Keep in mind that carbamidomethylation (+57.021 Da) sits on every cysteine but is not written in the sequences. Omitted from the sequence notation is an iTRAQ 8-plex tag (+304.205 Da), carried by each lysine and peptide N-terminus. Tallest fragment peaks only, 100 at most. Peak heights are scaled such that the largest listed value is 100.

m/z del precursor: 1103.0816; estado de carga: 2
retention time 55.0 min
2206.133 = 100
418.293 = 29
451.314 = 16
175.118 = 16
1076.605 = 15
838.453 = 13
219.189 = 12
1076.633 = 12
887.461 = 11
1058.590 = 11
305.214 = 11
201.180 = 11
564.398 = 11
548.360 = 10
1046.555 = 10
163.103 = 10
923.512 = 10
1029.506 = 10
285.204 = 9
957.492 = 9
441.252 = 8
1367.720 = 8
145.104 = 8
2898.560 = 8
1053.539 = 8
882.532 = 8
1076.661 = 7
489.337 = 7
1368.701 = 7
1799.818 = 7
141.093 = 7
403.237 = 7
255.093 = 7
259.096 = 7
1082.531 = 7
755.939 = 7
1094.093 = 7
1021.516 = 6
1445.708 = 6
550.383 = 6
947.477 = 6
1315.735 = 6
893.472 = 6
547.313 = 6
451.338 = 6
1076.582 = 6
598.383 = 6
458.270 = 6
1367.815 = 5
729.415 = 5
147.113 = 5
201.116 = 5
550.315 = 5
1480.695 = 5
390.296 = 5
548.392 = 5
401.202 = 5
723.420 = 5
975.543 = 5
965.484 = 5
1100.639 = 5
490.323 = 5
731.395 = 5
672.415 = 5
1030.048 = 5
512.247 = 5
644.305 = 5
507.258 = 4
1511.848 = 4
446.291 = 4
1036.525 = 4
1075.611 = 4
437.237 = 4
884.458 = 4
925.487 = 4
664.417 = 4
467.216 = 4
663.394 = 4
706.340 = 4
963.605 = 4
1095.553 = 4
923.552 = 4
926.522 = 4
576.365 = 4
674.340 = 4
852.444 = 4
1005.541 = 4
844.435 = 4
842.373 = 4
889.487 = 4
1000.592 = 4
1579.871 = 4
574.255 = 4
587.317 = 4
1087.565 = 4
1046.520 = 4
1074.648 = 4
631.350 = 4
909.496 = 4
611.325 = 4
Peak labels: [(175.12, "y1+"), (458.27, "y4+"), (1367.72, "y12+"), (418.29, "b1+"), (489.34, "b2+"), (576.37, "b3+"), (723.42, "b4+"), (838.45, "b5+"), (925.49, "b6+"), (1053.54, "b7+"), (1036.53, "b7-NH3+"), (390.30, "a1+"), (548.36, "a3+"), (1094.09, "prec-H2O++")]
Candidate sequences: {"LASFDSQFSFVLTSPVR": 0.99}
PTMs: only the fixed ones; Molecular formula: C95[13C]7H157N24[15N]O29; Monoisotopic mass: 2204.1784 Da; Error: -13.5 ppm; Matched intensity: 17%; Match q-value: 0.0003; Residues whose order the peaks leave open: F8-T13, S14-V16

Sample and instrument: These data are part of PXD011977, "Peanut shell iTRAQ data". The sample was sourced from Arachis hypogaea. Proteins were cut into peptides with trypsin. Spectra from TripleTOF 5600.